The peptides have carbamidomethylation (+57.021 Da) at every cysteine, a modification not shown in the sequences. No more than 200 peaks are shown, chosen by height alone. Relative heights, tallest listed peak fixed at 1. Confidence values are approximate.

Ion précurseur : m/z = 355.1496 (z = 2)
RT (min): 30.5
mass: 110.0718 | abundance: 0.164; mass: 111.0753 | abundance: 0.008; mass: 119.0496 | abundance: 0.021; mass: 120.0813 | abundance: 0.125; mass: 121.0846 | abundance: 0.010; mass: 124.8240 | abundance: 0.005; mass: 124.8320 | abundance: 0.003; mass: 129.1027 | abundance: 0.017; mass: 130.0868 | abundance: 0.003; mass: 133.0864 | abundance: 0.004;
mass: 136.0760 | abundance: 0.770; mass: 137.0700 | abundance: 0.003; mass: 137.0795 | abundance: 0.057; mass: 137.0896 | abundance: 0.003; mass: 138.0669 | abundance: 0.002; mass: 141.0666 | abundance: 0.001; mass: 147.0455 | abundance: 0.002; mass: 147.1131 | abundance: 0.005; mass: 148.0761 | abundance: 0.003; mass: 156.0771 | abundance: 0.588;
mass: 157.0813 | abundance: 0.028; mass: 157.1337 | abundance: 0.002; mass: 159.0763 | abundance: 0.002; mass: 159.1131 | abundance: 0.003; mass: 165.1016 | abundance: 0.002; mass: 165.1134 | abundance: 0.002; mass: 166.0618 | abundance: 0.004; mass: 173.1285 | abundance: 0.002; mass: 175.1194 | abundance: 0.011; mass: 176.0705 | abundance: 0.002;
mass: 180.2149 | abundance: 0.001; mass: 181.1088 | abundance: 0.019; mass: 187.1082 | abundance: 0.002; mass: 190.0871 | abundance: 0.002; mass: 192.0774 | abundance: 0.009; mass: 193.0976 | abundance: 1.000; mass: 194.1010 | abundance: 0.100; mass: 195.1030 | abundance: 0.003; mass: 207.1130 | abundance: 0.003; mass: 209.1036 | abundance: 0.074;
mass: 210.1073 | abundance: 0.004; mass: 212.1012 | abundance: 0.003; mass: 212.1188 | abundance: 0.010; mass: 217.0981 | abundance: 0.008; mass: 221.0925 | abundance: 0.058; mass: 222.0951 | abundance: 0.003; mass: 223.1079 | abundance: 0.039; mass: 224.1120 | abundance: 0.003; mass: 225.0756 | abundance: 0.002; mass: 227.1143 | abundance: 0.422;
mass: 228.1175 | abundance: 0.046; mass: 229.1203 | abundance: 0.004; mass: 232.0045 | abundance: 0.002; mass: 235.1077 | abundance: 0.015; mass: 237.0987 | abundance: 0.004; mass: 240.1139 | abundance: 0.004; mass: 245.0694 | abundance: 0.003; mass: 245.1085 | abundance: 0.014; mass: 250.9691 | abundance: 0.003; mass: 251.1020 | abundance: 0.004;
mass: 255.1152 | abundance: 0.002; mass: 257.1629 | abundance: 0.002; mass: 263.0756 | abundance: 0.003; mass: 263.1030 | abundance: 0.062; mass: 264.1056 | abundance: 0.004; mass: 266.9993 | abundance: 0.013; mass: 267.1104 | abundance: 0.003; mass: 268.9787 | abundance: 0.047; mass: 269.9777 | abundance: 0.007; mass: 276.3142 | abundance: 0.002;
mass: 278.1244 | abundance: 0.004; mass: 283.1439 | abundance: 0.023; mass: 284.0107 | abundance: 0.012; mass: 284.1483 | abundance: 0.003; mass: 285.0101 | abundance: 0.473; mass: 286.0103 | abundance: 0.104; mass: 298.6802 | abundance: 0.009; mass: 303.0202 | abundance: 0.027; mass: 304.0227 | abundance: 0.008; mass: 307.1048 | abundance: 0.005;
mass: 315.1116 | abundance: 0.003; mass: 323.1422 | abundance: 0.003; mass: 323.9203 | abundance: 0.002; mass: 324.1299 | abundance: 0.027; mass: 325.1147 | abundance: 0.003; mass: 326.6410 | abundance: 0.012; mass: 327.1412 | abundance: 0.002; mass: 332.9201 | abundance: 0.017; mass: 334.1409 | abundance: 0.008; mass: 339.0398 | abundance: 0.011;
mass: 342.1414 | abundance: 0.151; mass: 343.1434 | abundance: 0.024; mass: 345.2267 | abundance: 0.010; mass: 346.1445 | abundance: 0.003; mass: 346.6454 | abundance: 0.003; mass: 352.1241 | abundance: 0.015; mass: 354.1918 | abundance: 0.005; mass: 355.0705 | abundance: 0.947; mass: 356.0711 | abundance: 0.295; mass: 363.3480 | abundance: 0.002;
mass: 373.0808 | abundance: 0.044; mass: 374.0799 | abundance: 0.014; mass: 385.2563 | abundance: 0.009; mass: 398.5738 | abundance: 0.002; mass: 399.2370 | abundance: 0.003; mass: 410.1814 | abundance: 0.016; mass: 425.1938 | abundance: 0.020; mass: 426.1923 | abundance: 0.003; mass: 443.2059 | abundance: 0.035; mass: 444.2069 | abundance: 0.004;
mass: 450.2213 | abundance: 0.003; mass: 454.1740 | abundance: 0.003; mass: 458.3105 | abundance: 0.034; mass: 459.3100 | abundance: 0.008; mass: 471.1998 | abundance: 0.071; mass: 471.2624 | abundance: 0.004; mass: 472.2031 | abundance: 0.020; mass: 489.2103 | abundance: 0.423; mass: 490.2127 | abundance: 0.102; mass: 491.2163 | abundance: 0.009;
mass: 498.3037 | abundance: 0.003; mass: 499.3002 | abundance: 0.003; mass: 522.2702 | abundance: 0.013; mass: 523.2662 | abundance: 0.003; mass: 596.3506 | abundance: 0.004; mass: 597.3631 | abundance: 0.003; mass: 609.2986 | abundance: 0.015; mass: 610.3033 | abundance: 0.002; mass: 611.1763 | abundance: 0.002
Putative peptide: GYFDAH
Reliability: firm
Mods: none; Precursor error: -2.9 ppm; Share of listed intensity explained: 64%; Cleavages seen: 5 of 5; Order not shown by the fragments: none
What each peak is:
y1 +H 156.0771
y2 +A 227.1143
y3 +D 342.1414
y4 +F 489.2103
y4++ 245.1085
y5++ +Y 326.6410
b2 +GY 221.0925
y1-H2O 138.0669
y2-H2O 209.1036
y3-H2O 324.1299
y4-H2O 471.1998
a2 193.0976
precursor-H2O++ 346.1445
int FD-CO 235.1077
int FD 263.1030
int FDA 334.1409
imm H 110.0718
imm F 120.0813
imm Y 136.0760
imm H 13C 111.0753
imm F 13C 121.0846
imm Y 13C 137.0795
y1 13C 157.0813
a2 13C 194.1010
a2 13C2 195.1030
y2-H2O 13C 210.1073
b2 13C 222.0951
y2 13C 228.1175
y2 13C2 229.1203
int FD 13C 264.1056
y5++ 13C 327.1412
y3 13C 343.1434
y4-H2O 13C 472.2031
y4 13C 490.2127
y4 13C2 491.2163

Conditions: The sample originates from Homo sapiens. MS/MS fragmentation: HCD.